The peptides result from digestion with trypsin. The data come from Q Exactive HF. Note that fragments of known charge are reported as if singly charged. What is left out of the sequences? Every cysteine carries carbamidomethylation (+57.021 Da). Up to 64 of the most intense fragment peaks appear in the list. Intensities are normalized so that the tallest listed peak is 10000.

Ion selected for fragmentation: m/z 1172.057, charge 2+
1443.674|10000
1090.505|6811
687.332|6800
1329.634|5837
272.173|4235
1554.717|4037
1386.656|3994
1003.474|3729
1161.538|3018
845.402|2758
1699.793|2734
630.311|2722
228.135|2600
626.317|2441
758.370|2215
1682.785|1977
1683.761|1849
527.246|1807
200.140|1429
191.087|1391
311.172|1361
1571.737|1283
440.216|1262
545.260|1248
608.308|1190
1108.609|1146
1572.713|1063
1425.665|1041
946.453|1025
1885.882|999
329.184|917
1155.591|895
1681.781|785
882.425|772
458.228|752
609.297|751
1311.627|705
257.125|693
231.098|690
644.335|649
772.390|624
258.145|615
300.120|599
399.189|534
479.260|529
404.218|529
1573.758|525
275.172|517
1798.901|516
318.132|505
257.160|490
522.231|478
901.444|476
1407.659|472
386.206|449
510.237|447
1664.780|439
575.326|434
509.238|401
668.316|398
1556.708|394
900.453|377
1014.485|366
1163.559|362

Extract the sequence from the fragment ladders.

The precursor m/z of 1172.057 at charge 2+ translates to a neutral mass of 2342.099 Da.

y series (read from the C-terminus; start 19.018, water plus a proton):
y2 275.172: +256.154 = a gap that fits K + Q (order open)
y3 404.218: +129.046 = E
y5 630.311: +226.093 = a gap that fits E + P (order open)
y6 687.332: +57.021 = G
y7 758.370: +71.038 = A
y8 845.402: +87.032 = S
y9 946.453: +101.051 = T
y10 1003.474: +57.021 = G
y11 1090.505: +87.031 = S
y12 1161.538: +71.033 = A
y14 1329.634: +168.096 = a gap that fits A + P (order open)
y15 1386.656: +57.022 = G
y16 1443.674: +57.018 = G
y17 1571.737: +128.063 = Q
y18 1699.793: +128.056 = Q
y ion 1885.882: +186.089 = a gap that fits W, or S + V (order open)
Last y -> MH+ (whole peptide): 457.22 = a gap of unknown composition

Series: b; read from: N-terminus; start: a proton (1.007):
b2 228.135: +227.128 = a gap that fits A + R, or L/I + N, or Q + V (order open)
b3 329.184: +101.049 = T
b4 458.228: +129.044 = E
b5 545.260: +87.032 = S
b6 644.335: +99.075 = V
b7 772.390: +128.055 = Q
b8 900.453: +128.063 = Q
b ion 1014.485: +114.032 = tentatively N, or G + G

Result: [gap 227.128]TESVQQGG[gap 168.096]ASGTSAG[gap 226.093]E[gap 256.154], incomplete where a mass is shown.

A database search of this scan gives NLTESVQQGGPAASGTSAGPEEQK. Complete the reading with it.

The gap of 227.128 is NL, calculated 227.127.
The gap of 168.096 is PA, calculated 168.090.
The gap of 226.093 is PE, calculated 226.095.
The gap of 256.154 is QK, calculated 256.154.
The peptide's calculated mass is 2342.099 Da.

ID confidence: 0.99
Identified fragments: 1443.674 y16 | 1090.505 y11 | 687.332 y6 | 1329.634 y14 | 1554.717 y17-NH3 | 1386.656 y15 | 1003.474 y10 | 1161.538 y12 | 845.402 y8 | 1699.793 y18 | 630.311 y5 | 228.135 b2 | 626.317 b6-H2O | 758.370 y7 | 1682.785 y18-NH3 | 527.246 b5-H2O | 200.140 a2 | 311.172 b3-H2O | 1571.737 y17 | 440.216 b4-H2O | 545.260 b5 | 1425.665 y16-H2O | 946.453 y9 | 1885.882 y20 | 329.184 b3 | 1681.781 y18-H2O | 882.425 b8-H2O | 458.228 b4 | 1311.627 y14-H2O | 257.125 int QQ | 231.098 int TE | 644.335 b6 | 772.390 b7 | 258.145 y2-NH3 | 300.120 int TES-H2O | 404.218 y3 | 275.172 y2 | 318.132 int TES | 257.160 y2-H2O | 386.206 y3-H2O | 900.453 b8 | 1014.485 b10 | 1163.559 prec-NH3(2+)